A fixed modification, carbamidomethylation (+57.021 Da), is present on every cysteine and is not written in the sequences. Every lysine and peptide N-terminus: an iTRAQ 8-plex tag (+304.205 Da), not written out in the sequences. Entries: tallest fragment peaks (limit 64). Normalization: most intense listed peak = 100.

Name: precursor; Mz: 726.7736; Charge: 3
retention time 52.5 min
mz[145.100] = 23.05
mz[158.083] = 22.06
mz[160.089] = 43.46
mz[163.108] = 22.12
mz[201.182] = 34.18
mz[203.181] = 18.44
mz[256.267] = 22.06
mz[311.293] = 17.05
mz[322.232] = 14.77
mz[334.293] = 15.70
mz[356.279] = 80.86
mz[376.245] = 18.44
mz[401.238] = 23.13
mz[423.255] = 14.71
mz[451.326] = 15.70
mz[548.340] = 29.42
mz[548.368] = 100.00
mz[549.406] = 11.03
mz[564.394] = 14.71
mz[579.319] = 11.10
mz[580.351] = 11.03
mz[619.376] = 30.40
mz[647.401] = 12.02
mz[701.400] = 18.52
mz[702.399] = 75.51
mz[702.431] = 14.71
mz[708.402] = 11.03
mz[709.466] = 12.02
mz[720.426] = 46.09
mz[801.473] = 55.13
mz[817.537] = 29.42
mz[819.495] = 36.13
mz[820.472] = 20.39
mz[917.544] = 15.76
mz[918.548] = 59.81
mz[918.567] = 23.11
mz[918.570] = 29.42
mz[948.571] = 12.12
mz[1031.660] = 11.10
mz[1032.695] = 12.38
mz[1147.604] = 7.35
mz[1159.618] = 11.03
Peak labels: [(376.245, "b1"), (451.326, "y1"), (548.340, "b3"), (548.368, "y2"), (619.376, "b4"), (702.399, "b5-H2O"), (720.426, "b5"), (801.473, "b6-H2O"), (817.537, "y5"), (819.495, "b6"), (918.548, "b7"), (948.571, "y6"), (1031.660, "b8")]
Possible sequences:
1. ATAATVVLQAMGLVPK (confident)
Chemical formula: C84[13C]14H172N24[15N]2O26S | Calculated monoisotopic mass: 2177.3067 Da | Mass error: -3.6 ppm | Explained intensity: 47% | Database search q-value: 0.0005 | Taxon: Mus musculus | Measured neutral mass: 2177.299 Da | Stretches of unproven order: T2-A3, Q9-A10, G12-V14

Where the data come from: Sample source (organism): Mus musculus. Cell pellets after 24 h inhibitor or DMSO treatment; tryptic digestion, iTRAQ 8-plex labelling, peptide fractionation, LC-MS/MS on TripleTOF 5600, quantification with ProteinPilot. Sample conditions: material: cultured fibroblast cells; time: 24 h treatment; medium: DMEM with 10% fetal bovine serum; mixed in run: normal NIH-3T3 and Ras-transformed NIH-3T3 cells treated with vehicle (DMSO), geldanamycin, PU-H71 or pochoxime A. Protein digestion was performed with trypsin. Instrument = TripleTOF 5600.